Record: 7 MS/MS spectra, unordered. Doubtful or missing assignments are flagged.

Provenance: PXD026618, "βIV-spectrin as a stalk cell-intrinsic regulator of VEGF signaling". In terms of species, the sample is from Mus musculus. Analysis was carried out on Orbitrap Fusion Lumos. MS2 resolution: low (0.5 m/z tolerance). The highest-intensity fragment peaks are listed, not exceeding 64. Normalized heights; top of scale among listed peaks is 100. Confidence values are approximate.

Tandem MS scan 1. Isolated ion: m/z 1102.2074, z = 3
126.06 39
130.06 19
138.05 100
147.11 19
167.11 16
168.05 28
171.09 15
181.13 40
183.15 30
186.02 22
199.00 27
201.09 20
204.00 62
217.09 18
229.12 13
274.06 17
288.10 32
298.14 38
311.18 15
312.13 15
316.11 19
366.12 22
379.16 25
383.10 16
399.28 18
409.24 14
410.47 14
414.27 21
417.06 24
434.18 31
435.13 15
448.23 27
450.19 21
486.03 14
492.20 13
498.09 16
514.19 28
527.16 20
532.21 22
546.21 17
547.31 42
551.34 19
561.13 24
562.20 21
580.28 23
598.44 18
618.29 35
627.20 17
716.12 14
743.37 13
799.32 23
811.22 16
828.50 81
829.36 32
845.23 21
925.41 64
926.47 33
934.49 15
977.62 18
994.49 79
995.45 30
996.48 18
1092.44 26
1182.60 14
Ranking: unidentified
Neutral mass: 3303.600 Da

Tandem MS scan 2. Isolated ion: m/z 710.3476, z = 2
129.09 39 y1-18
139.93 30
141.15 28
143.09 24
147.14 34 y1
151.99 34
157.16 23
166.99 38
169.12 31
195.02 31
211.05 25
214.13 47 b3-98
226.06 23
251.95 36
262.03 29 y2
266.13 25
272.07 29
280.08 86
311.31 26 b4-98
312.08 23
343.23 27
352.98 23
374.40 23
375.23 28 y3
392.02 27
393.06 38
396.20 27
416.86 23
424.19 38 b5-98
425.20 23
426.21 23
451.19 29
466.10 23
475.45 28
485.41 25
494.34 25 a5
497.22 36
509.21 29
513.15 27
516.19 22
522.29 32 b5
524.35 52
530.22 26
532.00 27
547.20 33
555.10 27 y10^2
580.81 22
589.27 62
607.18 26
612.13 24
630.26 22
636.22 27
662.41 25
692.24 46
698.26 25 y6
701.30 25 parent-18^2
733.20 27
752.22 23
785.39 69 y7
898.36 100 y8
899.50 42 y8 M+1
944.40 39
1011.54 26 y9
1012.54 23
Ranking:
1) SGS[Phospho]PLLSSHVLDK (strong, 95%)
Formula: C58H99N16O23P | Explained intensity: 30% | Backbone bonds with an ion: 8 of 12 | Neutral mass: 1418.681 Da

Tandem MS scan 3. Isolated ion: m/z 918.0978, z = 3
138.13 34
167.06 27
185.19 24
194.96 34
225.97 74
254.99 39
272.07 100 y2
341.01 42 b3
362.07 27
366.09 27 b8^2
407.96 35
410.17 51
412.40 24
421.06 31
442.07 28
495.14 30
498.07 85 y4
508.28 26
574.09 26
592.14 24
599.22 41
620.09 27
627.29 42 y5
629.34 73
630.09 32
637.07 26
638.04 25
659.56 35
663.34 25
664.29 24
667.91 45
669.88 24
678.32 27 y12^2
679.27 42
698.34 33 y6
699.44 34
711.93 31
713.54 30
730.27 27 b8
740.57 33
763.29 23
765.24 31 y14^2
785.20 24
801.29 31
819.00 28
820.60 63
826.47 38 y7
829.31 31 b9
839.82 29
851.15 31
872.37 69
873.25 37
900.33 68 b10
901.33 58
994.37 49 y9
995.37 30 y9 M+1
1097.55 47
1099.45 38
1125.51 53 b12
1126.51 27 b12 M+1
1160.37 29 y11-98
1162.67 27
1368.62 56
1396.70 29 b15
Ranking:
1) RSPASSGSVAPQPSSPPS[Phospho]PAQAEPEPR as its M+1 isotope (very strong, 98%)
Formula: C112H180N35O44P | Explained intensity: 32% | Backbone bonds with an ion: 13 of 26 | Neutral mass: 2751.272 Da (M+1 peak)

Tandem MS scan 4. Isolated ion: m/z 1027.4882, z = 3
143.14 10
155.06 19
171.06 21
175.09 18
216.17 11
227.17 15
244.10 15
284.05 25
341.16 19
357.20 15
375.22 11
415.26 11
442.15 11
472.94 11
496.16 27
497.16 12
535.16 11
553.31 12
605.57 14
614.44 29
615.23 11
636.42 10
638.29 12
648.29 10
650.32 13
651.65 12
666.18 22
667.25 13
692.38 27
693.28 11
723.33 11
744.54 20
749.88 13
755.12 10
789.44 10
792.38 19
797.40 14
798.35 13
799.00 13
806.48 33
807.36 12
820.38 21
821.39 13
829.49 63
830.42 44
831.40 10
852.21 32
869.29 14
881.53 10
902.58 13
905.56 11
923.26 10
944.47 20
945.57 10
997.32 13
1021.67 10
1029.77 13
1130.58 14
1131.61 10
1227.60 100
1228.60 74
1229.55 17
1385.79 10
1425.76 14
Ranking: no reliable match
Neutral mass: 3079.443 Da

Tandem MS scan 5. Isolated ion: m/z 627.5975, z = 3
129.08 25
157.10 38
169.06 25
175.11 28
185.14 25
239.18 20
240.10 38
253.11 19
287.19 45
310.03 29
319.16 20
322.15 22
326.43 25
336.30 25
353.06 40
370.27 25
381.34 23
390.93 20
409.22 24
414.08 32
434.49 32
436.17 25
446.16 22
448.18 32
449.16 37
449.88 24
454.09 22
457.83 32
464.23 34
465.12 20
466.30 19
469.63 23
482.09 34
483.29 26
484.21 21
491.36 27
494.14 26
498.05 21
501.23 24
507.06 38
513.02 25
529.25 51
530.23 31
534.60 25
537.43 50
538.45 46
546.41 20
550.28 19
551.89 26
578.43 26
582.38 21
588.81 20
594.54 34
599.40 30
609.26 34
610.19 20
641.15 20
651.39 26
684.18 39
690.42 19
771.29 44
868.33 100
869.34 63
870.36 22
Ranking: no confident match
Neutral mass: 1879.771 Da

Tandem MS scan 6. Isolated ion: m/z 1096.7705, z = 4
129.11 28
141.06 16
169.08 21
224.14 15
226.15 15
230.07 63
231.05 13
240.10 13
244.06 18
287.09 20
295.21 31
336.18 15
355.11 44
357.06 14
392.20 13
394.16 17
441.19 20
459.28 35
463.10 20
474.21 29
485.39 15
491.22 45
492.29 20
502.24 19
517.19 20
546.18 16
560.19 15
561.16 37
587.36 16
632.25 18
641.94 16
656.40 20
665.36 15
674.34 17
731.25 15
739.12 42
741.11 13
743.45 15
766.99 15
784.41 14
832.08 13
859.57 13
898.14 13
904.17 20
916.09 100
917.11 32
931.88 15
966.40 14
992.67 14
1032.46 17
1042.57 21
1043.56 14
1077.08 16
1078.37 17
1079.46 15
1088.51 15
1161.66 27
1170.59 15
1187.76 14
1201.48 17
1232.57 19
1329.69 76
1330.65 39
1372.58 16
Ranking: unknown
Neutral mass: 4383.053 Da

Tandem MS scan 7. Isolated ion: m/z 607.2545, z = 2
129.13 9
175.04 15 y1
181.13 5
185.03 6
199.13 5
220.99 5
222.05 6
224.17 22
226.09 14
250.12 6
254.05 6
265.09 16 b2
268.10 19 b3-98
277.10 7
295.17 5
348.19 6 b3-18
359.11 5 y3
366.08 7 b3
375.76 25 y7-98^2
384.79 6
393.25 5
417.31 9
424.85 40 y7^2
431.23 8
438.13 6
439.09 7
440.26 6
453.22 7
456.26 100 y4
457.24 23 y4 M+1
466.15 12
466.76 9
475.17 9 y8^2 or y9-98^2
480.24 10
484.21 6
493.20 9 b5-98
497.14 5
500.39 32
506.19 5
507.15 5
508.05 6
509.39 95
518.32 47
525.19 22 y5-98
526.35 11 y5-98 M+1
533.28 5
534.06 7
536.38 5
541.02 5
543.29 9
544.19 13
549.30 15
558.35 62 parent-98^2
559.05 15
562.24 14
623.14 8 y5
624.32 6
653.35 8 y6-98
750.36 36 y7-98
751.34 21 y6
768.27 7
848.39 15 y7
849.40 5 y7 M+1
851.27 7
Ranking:
1) S[Phospho]PTPKS[Phospho]PPSR (moderate, 75%)
2) SPT[Phospho]PKS[Phospho]PPSR (very weak, 25%)
Neutral mass: 1212.494 Da